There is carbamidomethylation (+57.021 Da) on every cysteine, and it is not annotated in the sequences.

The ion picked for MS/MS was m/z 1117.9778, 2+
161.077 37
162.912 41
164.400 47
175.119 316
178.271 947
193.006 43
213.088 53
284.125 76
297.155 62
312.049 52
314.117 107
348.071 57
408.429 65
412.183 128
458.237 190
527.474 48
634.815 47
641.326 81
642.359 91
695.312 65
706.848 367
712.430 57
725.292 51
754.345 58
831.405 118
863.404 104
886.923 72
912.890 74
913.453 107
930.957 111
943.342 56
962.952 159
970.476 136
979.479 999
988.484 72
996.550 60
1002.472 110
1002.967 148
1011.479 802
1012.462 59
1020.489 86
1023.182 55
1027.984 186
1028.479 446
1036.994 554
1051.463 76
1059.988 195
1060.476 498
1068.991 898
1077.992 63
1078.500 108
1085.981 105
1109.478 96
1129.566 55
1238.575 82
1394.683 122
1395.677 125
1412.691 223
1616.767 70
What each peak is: no assignments
Hits: unknown

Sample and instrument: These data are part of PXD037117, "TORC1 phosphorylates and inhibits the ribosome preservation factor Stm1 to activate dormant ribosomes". Species in the dataset: Saccharomyces cerevisiae and Homo sapiens. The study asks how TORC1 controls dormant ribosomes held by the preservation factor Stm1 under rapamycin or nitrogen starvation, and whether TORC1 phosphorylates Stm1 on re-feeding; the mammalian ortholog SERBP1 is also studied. Sample conditions: extract: phosphopeptides (Fe(III)-IMAC enrichment). The instrument in this experiment was Orbitrap Fusion Lumos.